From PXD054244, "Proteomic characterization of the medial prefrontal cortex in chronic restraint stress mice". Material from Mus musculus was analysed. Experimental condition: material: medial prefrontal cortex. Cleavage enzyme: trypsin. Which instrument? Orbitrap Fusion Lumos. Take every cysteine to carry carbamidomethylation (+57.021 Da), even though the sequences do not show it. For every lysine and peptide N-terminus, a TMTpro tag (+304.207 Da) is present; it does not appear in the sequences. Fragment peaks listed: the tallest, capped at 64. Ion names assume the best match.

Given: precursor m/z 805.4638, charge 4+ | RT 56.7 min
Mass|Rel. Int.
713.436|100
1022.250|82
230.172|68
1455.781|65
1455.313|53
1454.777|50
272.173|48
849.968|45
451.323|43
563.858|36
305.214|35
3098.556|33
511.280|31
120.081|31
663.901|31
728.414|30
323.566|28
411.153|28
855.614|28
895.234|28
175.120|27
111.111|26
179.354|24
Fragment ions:
| m/z | ion |
|---|---|
| 120.081 | immonium F |
| 175.120 | y1+ |
| 272.173 | y2+ |
| 305.214 | intact tag |
| 563.858 | b4++ |
| 663.901 | b6++ |
| 713.436 | y6+ |
| 728.414 | b7++ |
| 849.968 | b9++ |
Best candidate: KLFEAEEQDLFKDIQSLPR (0.90)
Molecular formula: C128[13C]21H239N29[15N]6O42 | Precursor mass error: +2.9 ppm | Bond coverage: 7 of 18 | From protein: EH domain-containing protein 1 (Ehd1, Q9WVK4) | Position in protein: 269-287 | Organism: Mus musculus | Order not shown by the fragments: K1-E4, A5-E6, Q8-D9, L10-D13, I14-L17